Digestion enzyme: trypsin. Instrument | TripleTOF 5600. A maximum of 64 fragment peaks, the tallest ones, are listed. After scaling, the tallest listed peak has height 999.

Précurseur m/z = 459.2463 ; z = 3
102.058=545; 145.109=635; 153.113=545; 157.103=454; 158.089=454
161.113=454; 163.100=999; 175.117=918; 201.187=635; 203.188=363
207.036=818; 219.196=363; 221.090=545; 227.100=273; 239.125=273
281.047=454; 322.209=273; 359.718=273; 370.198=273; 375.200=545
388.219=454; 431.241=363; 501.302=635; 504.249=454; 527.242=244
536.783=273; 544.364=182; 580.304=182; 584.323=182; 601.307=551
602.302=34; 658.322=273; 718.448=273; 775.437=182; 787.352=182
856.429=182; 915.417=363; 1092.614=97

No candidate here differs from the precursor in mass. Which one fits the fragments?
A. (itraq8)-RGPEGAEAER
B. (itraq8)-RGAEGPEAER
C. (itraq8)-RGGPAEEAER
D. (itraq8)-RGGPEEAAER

B = (itraq8)-RGAEGPEAER.

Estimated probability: 0.99
Fragment annotation:
  175.12 y1
  359.72 b4^2
  375.20 y3
  388.22 b5^2
  501.30 b2-17
  504.25 y4
  536.78 b8^2
  601.31 b9^2
  658.32 y6
  775.44 b5
  787.35 y7
  915.42 y9